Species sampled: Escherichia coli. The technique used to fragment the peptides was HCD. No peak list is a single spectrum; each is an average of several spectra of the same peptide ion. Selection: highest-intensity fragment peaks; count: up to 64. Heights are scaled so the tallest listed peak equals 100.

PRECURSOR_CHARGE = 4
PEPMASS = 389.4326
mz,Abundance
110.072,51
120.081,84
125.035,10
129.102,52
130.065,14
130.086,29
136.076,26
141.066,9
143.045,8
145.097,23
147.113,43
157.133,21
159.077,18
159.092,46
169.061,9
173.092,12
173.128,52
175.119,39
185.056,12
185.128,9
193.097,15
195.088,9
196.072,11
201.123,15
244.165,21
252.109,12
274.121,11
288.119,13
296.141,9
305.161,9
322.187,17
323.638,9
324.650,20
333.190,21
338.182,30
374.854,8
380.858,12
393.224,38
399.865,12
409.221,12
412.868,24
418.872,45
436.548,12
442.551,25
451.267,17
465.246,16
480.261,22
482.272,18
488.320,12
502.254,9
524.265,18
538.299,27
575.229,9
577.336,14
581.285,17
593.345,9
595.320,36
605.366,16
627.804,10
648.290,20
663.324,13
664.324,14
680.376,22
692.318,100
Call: NN(deam)AGGHAN(deam)HSLFWK, 0.55; else N(deam)NAGGHAN(deam)HSLFWK, 0.40
Localization is not certain.
Taxon: Escherichia coli
Ions assigned (top candidate): 147.113: y1 | 333.190: y2 | 480.261: y3 | 593.345: y4 | 680.376: y5 | 409.221: y6²⁺ | 502.254: y8²⁺ | 380.858: y9³⁺ | 399.865: y10³⁺ | 627.804: y11²⁺ | 418.872: y11³⁺ | 663.324: y12²⁺ | 442.551: y12³⁺ | 129.102: y1-H2O | 130.086: y1-NH3 | 252.109: GGH internal | 338.182: HSL internal | 110.072: Imm-H | 120.081: Imm-F | 159.092: Imm-W